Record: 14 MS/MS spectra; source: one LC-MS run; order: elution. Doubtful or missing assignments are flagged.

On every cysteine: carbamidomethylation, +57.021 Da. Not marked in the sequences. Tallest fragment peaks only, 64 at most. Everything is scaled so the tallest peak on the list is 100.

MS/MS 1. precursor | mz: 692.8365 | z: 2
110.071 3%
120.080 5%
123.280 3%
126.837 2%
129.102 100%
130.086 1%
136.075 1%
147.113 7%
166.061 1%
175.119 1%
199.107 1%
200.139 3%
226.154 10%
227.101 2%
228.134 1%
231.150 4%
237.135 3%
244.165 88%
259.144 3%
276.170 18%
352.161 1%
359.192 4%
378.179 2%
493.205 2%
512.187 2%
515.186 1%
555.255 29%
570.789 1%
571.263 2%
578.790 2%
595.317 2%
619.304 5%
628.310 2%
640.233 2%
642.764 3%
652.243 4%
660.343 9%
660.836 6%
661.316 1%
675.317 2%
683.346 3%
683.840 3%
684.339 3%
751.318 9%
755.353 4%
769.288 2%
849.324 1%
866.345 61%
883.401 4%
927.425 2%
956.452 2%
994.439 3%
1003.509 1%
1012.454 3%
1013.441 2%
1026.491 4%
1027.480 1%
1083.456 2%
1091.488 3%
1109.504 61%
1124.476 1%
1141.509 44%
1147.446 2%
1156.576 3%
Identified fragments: 110.071 H immonium, 120.080 F immonium, 129.102 y1-H2O, 130.086 y1-NH3, 147.113 y1, 199.107 int PE-CO, 226.154 y2-H2O, 227.101 int PE, 237.135 int HV, 244.165 y2, 259.144 b2-NH3, 276.170 b2, 352.161 int HVD, 359.192 y3, 378.179 y6 2+, 555.255 y9 2+, 571.263 b9 2+, 595.317 y5, 619.304 y10 2+, 683.840 parent-H2O 2+, 684.339 parent-H2O 2+ M+1, 751.318 int PEQCHV, 755.353 y6, 883.401 y7, 927.425 b7, 994.439 y8-H2O, 1012.454 y8, 1026.491 b8, 1091.488 y9-H2O, 1109.504 y9, 1124.476 b9-NH3, 1141.509 b9
Candidate peptides:
* FKPEQCHVDPK (confident, 99%)

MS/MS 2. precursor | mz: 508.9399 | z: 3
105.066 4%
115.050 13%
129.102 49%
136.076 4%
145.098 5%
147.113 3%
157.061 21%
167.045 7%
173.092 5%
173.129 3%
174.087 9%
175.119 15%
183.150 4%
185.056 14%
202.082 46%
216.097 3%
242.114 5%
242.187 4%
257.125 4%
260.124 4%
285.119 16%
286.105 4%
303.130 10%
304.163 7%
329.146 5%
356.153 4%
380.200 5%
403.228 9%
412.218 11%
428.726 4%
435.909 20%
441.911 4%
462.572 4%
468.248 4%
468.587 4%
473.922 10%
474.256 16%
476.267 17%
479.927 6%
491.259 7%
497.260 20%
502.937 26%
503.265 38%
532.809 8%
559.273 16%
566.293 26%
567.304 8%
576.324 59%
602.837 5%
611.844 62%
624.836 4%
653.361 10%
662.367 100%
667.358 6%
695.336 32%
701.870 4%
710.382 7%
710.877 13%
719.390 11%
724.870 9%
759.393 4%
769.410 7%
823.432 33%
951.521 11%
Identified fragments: 136.076 Y immonium, 145.098 int TA-CO, 173.092 int TA, 174.087 a2, 175.119 y1, 185.056 b2-NH3, 202.082 b2, 216.097 int NT, 242.114 int TAS-H2O, 242.187 int LK, 260.124 int TAS, 285.119 b3-H2O, 286.105 b3-NH3, 303.130 b3, 304.163 y2, 356.153 b4-H2O, 403.228 y3, 412.218 y6 2+, 441.911 y11 3+, 476.267 y7 2+, 479.927 y12 3+, 502.937 parent-H2O 3+, 503.265 parent-NH3 3+, 532.809 y8 2+, 566.293 y4, 576.324 y9 2+, 602.837 y10-H2O 2+, 611.844 y10 2+, 653.361 y11-H2O 2+, 662.367 y11 2+, 695.336 y5, 710.382 y12-H2O 2+, 710.877 y12-NH3 2+, 719.390 y12 2+, 823.432 y6, 951.521 y7
Candidate peptides:
* SNTASLKKEYVER (confident, 99%)

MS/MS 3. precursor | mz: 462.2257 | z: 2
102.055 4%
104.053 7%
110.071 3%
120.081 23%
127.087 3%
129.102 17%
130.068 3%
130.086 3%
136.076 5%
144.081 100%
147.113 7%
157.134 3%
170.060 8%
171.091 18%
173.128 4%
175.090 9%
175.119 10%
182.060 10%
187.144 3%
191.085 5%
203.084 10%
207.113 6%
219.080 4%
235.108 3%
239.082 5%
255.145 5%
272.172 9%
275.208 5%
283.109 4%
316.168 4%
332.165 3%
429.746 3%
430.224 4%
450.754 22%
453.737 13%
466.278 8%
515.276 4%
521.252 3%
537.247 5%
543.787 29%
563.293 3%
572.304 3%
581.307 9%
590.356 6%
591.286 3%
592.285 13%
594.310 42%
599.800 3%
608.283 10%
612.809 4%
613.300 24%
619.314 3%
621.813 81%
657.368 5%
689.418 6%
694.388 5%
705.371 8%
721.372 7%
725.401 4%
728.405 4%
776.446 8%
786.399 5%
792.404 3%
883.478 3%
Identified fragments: 104.053 M immonium, 175.090 a2, 175.119 y1, 203.084 b2, 316.168 b3, 430.224 parent-CH4SO 2+, 537.247 y4, 608.283 y5, 657.368 y6-CH4SO, 721.372 y6, 728.405 y7-CH4SO, 792.404 y7
Candidate peptides:
* MAIANTM(ox)R (leaning, 80%)
* M(ox)AIANTMR (doubtful, 10%)
The doubt is over which residue is modified.

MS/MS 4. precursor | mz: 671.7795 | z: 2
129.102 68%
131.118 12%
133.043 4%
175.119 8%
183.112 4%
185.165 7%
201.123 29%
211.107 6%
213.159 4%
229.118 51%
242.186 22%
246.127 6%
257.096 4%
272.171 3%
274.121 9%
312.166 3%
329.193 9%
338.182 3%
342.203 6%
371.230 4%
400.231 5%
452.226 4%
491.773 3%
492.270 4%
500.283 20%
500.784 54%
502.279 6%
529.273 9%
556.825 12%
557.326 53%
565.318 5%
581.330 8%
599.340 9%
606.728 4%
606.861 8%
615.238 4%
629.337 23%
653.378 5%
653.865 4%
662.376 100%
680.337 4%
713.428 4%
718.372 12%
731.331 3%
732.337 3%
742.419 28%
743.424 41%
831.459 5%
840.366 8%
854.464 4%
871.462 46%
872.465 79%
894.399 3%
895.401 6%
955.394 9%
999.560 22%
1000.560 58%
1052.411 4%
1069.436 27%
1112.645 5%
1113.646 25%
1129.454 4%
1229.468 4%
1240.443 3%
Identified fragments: 133.043 C(cam) immonium, 175.119 y1, 246.127 a2, 274.121 b2, 338.182 y2, 452.226 y3, 606.728 y9-NH3 2+, 615.238 y9 2+, 680.337 y5, 840.366 y6, 955.394 y7, 1052.411 y8-NH3, 1069.436 y8, 1229.468 y9
Candidate peptides:
* LCNDCDLNYR (fairly confident, 90%)
Looks chimeric with: EVIKEIQTAGPR (2+, m/z 670.88): 229.118 b2, 272.171 y2, 329.193 y3, 342.203 b3, 400.231 y4, 599.340 b5, 629.337 y6, 742.419 y7, 871.462 y8, 999.560 y9, 1112.645 y10

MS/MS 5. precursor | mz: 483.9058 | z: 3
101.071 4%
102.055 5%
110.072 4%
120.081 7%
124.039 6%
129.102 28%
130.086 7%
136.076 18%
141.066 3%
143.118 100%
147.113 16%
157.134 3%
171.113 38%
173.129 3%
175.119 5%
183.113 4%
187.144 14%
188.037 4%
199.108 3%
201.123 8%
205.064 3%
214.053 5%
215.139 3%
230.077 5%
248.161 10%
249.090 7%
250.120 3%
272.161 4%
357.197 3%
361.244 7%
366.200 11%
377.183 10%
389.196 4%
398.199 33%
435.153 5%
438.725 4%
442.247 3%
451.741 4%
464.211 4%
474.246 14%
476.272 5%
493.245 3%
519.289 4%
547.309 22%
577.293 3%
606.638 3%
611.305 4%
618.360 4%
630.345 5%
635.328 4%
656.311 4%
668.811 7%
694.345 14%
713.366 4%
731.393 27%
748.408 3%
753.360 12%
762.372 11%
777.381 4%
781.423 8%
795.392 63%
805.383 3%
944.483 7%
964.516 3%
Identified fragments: 136.076 Y immonium, 175.119 y1, 201.123 a2, 519.289 y4, 611.305 y9 2+, 618.360 y5, 668.811 y10 2+, 781.423 y6, 944.483 y7
Candidate peptides:
* LDNYYYVDKTR (fairly confident, 90%)
Looks chimeric with: AVTM(ox)ADITK (2+, m/z 483.25): 147.113 y1, 171.113 b2, 248.161 y2, 272.161 b3, 361.244 y3, 476.272 y4, 547.309 y5, 694.345 y6, 795.392 y7

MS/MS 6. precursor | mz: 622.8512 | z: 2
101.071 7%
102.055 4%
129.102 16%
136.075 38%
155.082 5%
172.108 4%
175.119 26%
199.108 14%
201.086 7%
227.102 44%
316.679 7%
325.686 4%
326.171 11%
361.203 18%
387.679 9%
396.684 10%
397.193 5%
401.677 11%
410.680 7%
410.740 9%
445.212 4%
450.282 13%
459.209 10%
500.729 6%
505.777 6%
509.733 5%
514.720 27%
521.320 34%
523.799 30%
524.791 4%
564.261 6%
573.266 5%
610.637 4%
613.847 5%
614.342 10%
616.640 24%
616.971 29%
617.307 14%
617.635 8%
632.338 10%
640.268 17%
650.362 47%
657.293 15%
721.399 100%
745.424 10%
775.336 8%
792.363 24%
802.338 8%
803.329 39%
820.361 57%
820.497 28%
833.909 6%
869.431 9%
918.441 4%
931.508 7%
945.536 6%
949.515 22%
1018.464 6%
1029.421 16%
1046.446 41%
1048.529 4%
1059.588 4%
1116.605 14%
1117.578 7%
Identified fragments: 102.055 E immonium, 175.119 y1, 613.847 parent-H2O 2+, 614.342 parent-NH3 2+, 632.338 y5, 745.424 y6, 945.536 y8, 1059.588 y9, 1116.605 y10
Candidate peptides:
* KGNSLLTELNR (fairly confident, 90%)
Looks chimeric with: QADREGYPEVAEAFKR (3+, m/z 622.64): 450.282 y3, 521.320 y4, 650.362 y5, 657.293 b6, 721.399 y6, 820.361 b7, 949.515 y8

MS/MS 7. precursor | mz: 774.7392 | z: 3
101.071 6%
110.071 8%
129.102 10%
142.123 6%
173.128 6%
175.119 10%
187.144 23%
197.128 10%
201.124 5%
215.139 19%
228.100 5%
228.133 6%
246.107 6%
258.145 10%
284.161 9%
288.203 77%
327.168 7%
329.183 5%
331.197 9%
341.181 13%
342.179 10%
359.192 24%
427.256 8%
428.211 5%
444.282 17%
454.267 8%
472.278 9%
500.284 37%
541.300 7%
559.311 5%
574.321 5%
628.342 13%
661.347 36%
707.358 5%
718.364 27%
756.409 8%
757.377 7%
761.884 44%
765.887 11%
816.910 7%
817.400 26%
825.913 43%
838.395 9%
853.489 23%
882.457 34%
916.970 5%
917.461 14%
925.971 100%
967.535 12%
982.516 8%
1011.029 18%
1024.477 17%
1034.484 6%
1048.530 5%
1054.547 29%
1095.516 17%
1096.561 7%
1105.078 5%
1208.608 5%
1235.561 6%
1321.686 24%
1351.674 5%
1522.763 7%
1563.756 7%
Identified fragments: 101.071 Q immonium, 173.128 int IS-CO, 175.119 y1, 187.144 a2, 197.128 b2-H2O, 201.124 int IS, 215.139 b2, 228.100 int TSG-H2O, 246.107 int TSG, 258.145 int SGI, 284.161 b3-H2O, 288.203 y2, 329.183 int SLQ, 331.197 a4, 341.181 b4-H2O, 359.192 b4, 444.282 a5, 454.267 b5-H2O, 472.278 b5, 500.284 y4, 541.300 b6-H2O, 559.311 b6, 628.342 y5, 661.347 y11 2+, 718.364 y12 2+, 761.884 y13 2+, 816.910 y14-H2O 2+, 817.400 y14-NH3 2+, 825.913 y14 2+, 853.489 y7, 882.457 y15 2+, 916.970 y16-H2O 2+, 917.461 y16-NH3 2+, 925.971 y16 2+, 967.535 y8, 982.516 y17 2+, 1011.029 y18 2+, 1054.547 y19 2+, 1105.078 y20 2+, 1321.686 y11, 1522.763 y13
Candidate peptides:
* LTSGISLQSNPQENPKQPDIR (confident, 99%)
Looks chimeric with: INNLAWMSDETKK (2+, m/z 775.39): 228.133 b2, 342.179 b3, 707.358 y6, 838.395 y7, 1024.477 y8, 1095.516 y9

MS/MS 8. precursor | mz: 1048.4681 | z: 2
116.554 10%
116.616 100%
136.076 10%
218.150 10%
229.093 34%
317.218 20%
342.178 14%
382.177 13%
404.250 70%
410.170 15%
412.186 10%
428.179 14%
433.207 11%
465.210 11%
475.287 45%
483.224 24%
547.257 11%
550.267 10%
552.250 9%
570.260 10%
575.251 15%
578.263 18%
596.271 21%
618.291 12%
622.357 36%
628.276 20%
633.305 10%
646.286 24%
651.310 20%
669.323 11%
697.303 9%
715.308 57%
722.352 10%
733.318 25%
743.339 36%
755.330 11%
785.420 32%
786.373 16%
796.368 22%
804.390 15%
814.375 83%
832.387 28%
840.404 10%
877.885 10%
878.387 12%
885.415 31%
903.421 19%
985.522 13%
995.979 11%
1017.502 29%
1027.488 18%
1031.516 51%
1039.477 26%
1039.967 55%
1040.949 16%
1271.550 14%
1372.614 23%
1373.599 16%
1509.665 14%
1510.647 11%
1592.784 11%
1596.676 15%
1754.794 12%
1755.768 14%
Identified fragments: 136.076 Y immonium, 229.093 b2, 342.178 b3, 412.186 b4-NH3, 483.224 b5-NH3, 570.260 b6-NH3, 755.330 y12 2+, 877.885 y15 2+, 878.387 y15 2+ M+1, 1027.488 y8, 1039.477 parent-H2O 2+, 1039.967 parent-NH3 2+, 1271.550 y10, 1372.614 y11, 1509.665 y12, 1596.676 y13, 1754.794 y15
Candidate peptides:
* NNISASHTEDYSELSLCR (fairly confident, 90%)

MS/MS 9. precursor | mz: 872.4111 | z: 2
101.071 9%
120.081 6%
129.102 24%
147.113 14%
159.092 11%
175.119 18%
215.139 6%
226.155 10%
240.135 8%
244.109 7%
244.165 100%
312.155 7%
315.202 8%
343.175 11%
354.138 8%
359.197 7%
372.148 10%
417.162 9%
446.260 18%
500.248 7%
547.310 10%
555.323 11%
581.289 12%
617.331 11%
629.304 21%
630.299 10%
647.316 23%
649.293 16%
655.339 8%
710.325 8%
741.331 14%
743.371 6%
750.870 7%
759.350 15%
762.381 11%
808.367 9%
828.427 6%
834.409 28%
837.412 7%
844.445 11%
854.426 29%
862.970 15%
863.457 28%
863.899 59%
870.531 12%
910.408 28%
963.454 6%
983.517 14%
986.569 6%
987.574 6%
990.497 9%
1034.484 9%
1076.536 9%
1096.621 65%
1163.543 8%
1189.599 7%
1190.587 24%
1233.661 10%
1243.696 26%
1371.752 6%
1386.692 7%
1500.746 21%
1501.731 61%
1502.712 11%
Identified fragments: 120.081 F immonium, 175.119 y1, 581.289 y5, 710.325 y6, 741.331 b14-NH3 2+, 834.409 b8, 863.899 parent-NH3 2+, 910.408 y8, 1034.484 b10, 1163.543 b11
Candidate peptides:
* RGGLATYDAEEGMFAR (fairly confident, 90%)
Looks chimeric with: ENQKFPEPIITPTTK (2+, m/z 871.97): 147.113 y1, 372.148 b3, 446.260 y4, 500.248 b4, 547.310 y5, 647.316 b5, 870.531 y8, 1096.621 y10, 1243.696 y11

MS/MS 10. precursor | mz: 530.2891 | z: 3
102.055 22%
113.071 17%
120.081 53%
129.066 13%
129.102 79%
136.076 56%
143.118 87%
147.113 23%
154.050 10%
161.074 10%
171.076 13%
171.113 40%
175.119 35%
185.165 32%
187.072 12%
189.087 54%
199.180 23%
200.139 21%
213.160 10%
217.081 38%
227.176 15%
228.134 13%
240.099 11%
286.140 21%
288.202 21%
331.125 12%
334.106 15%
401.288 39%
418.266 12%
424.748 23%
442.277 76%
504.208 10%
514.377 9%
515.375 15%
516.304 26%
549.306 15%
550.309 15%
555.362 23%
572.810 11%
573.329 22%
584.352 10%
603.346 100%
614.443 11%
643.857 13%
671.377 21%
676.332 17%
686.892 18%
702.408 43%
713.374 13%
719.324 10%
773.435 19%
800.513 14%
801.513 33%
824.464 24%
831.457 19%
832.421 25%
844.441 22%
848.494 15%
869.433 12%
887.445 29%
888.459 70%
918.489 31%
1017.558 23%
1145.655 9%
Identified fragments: 102.055 E immonium, 175.119 y1, 189.087 a2, 217.081 b2, 288.202 y2, 331.125 b3, 401.288 y3, 573.329 y10 2+, 603.346 y5, 671.377 b6, 686.892 y12 2+, 702.408 y6, 831.457 y7, 869.433 b8-H2O, 887.445 b8, 918.489 y8, 1017.558 y9, 1145.655 y10
Candidate peptides:
* SENIKVSEVSDILR (confident, 99%)
Looks chimeric with: AVDAM(ox)IPIGR (2+, m/z 529.79): 171.113 b2, 286.140 b3, 442.277 y4, 504.208 b5, 555.362 y5, 773.435 y7, 888.459 y8

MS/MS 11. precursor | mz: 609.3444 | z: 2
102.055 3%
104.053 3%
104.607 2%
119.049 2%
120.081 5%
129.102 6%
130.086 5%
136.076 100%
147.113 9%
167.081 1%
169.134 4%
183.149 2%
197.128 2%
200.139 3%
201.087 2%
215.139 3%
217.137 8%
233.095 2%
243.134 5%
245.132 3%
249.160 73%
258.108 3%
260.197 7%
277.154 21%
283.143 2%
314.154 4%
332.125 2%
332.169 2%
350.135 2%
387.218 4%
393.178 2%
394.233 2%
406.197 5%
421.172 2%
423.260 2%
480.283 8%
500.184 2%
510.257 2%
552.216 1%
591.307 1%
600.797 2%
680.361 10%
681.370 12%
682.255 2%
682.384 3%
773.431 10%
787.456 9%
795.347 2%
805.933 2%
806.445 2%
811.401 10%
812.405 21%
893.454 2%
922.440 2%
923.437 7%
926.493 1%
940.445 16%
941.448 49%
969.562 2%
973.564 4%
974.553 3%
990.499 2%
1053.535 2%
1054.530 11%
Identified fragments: 102.055 E immonium, 104.053 M immonium, 129.102 y1-H2O, 130.086 y1-NH3, 147.113 y1, 217.137 a2, 245.132 b2, 260.197 y2, 314.154 b3-H2O, 394.233 y7 2+, 787.456 y7, 973.564 y9
Candidate peptides:
* MLSVPETTVIK (fairly confident, 90%)
Looks chimeric with: YLEMAEGYIK (2+, m/z 608.80): 277.154 b2, 406.197 b3, 423.260 y3, 480.283 y4, 680.361 y6, 811.401 y7, 940.445 y8, 1053.535 y9

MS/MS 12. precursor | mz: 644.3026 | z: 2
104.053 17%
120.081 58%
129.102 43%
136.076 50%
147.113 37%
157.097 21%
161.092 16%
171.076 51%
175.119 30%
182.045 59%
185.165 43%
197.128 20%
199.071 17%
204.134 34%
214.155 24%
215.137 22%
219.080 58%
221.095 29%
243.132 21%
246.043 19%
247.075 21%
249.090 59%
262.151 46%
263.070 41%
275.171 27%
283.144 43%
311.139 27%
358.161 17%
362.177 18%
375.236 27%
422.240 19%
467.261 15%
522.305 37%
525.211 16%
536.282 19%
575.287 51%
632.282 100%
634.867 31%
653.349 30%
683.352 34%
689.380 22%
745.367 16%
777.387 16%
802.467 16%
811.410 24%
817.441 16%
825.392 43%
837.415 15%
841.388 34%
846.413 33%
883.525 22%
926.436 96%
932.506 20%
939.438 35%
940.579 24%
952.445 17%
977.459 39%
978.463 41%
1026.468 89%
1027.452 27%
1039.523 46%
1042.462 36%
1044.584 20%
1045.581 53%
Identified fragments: 104.053 M immonium, 120.081 F immonium, 129.102 y1-H2O, 147.113 y1, 204.134 y2, 221.095 a2, 249.090 b2, 275.171 y3, 362.177 b3, 422.240 y4, 536.282 y5, 683.352 y6, 811.410 y7, 926.436 y8, 1039.523 y9
Candidate peptides:
* M(ox)TIDQFNFAGK (confident, 99%)
Looks chimeric with: DM(ox)SNGDMFLSR (2+, m/z 644.77): 175.119 y1, 262.151 y2, 263.070 b2, 375.236 y3, 522.305 y4, 825.392 y7, 939.438 y8, 1026.468 y9

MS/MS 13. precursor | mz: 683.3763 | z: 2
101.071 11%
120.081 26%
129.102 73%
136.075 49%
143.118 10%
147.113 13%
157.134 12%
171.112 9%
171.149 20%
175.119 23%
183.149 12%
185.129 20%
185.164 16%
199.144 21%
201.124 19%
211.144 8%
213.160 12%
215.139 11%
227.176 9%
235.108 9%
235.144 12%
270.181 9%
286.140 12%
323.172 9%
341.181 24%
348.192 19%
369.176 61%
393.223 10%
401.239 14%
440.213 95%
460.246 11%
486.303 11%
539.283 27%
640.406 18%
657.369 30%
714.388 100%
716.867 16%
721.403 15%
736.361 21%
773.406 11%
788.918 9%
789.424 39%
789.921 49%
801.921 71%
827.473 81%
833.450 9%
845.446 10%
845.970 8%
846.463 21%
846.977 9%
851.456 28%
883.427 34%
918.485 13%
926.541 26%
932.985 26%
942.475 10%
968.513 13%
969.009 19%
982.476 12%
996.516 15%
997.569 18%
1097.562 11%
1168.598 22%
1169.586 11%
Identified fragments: 101.071 Q immonium, 175.119 y1, 270.181 int VAV, 341.181 a4, 369.176 b4, 440.213 b5, 539.283 b6, 657.369 y6, 714.388 y7, 827.473 y8, 926.541 y9, 997.569 y10
Candidate peptides:
* (pyro)-QGTVAVIGPLGNTR (fairly confident, 90%)

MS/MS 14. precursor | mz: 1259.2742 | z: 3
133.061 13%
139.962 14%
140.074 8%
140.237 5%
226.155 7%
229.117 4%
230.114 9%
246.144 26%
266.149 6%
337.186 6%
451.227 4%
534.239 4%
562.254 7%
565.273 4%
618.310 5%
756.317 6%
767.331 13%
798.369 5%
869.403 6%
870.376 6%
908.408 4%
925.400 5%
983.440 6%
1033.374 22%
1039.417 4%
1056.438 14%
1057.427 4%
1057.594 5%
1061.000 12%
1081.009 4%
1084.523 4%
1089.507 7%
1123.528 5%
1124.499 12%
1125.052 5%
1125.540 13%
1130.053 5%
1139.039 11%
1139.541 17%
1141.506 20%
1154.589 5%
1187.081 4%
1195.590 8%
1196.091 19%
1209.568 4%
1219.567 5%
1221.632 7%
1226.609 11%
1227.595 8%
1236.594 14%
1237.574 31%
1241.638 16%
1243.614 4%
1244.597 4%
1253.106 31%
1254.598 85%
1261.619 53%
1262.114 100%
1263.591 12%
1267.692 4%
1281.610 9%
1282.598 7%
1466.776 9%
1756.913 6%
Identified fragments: 133.061 y1, 226.155 int PK, 229.117 y2-NH3, 246.144 y2, 266.149 int PPA, 337.186 int PPAA, 451.227 int PPAAN, 565.273 b5-H2O, 618.310 y6, 798.369 b7, 869.403 b8, 983.440 b9, 1084.523 y22-H2O 2+, 1124.499 b11-NH3, 1141.506 b11, 1226.609 a12, 1236.594 b12-H2O, 1237.574 b12-NH3, 1241.638 y13, 1253.106 y26-NH3 2+, 1254.598 b12, 1261.619 y26 2+, 1262.114 y26 2+ M+1, 1466.776 y15
Candidate peptides:
* IPQDETNANTGIPPAANNSDGTMPKPGEGIGLTDGVIN (fairly confident, 90%)

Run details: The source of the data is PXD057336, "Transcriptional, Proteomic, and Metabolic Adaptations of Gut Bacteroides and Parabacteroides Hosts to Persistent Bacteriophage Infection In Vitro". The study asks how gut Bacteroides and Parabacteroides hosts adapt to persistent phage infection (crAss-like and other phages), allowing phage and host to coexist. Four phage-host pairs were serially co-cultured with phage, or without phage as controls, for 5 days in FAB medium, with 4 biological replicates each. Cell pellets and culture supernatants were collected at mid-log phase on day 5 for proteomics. The proteins underwent trypsin digestion. Instrument: Orbitrap Exploris 480, HCD.